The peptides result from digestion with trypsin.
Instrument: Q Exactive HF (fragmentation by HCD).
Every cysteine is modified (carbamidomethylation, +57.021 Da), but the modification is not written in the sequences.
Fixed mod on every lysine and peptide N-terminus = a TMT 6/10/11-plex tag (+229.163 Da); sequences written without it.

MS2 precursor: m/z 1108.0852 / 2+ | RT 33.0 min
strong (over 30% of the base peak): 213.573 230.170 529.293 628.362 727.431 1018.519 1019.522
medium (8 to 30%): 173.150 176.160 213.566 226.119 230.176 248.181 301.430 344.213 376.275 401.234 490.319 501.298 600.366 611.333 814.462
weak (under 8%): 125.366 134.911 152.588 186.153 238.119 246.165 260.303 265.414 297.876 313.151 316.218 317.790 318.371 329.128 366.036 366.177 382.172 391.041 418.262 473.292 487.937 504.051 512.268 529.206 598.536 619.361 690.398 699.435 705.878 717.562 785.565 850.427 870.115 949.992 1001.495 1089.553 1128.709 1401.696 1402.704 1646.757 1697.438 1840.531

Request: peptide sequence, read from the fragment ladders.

The neutral mass calculated from the precursor m/z 1108.0852 and charge 2+ is 2214.156 Da.

y ladder, starting at 19.018 for water plus a proton, read from the C-terminus:
y1 376.275: +357.257 = K(+229.16)
y2 490.319: +114.044 = N
y3 619.361: +129.042 = E
y4 690.398: +71.037 = A
y5 850.427: +160.029 = C(+57.02)
y7 1018.519: +168.092 = possibly A + P
y8 1089.553: +71.034 = A
y(n) 1401.696: +312.143 = residues left unassigned
What remains between the final y ion and the whole peptide (MH+)? 813.47 = residues left unassigned

b series, N-terminal residue first, counted from a proton (1.007):
b1 344.213: +343.206 = N with the terminal +229.16
b2 401.234: +57.021 = G
b3 529.293: +128.059 = Q
b4 628.362: +99.069 = V
b5 727.431: +99.069 = V
b6 814.462: +87.031 = S

What the steps support is NGQVVS(312.143 Da)A(168.092 Da)CAENK; they leave the rest open.

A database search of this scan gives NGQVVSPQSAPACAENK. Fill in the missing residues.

312.143 = PQS (calculated 312.143)
168.092 = PA (calculated 168.090)
The peptide's calculated mass is 2214.147 Da.

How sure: near certain, 99%
Annotated peaks: 226.119 -> internal PQ, 230.170 -> whole tag, 313.151 -> internal SPQ, 316.218 -> a1, 329.128 -> internal PAC, 344.213 -> b1, 376.275 -> y1, 401.234 -> b2, 473.292 -> y2-NH3, 490.319 -> y2, 501.298 -> a3, 512.268 -> b3-NH3, 529.206 -> internal PACAE, 529.293 -> b3, 600.366 -> a4, 611.333 -> b4-NH3, 619.361 -> y3, 628.362 -> b4, 690.398 -> y4, 699.435 -> a5, 727.431 -> b5, 814.462 -> b6, 850.427 -> y5, 1001.495 -> y7-NH3, 1018.519 -> y7, 1019.522 -> y7+i, 1089.553 -> y8, 1401.696 -> y11, 1402.704 -> y11+i